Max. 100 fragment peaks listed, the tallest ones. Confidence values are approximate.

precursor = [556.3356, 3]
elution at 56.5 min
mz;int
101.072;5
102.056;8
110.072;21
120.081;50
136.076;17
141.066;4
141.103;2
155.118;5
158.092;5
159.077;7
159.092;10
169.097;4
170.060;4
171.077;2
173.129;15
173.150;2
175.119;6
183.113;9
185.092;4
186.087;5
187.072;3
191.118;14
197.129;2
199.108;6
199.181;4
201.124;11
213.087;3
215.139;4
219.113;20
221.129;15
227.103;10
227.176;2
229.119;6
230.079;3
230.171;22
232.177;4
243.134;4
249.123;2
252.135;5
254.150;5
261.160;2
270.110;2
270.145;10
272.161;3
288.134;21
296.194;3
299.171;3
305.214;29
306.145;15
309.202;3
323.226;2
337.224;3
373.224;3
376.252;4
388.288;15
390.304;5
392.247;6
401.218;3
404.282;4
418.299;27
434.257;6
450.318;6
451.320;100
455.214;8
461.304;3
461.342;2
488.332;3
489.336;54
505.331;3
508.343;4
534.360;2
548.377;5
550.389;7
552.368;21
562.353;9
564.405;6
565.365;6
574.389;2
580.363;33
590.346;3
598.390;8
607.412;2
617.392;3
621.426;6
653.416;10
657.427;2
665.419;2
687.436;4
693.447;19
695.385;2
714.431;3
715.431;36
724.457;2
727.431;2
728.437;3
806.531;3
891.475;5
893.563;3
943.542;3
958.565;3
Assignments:
* 451.320 = y1+
* 552.368 = y2+
* 653.416 = y3+
* 724.457 = y4+
* 418.299 = b1+
* 489.336 = b2+
* 715.431 = b4+
* 943.542 = b6+
* 534.360 = y2-H2O+
* 390.304 = a1+
* 461.342 = a2+
* 687.436 = a4+
* 455.214 = internal-PEID
* 102.056 = immonium E
* 305.214 = tag ion
Top hit: [+304.2071]-LAPEIDATTK[+304.2071] [99%]
Molecular formula: C62[13C]14H129N13[15N]4O23
Theoretical neutral mass: 1665.9798 Da
Share of listed intensity explained: 35%
Bond coverage: 7 of 9
Residues the ladder does not order: P3-E4, I5-D6

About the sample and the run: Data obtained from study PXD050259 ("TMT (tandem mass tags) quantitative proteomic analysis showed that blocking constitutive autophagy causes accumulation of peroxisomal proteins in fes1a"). Source organism: Arabidopsis thaliana. Recorded for this sample: material: seedlings; medium: MS solid medium. Proteolysis was carried out with trypsin. Instrument used: Q Exactive HF. Fragmentation used: HCD.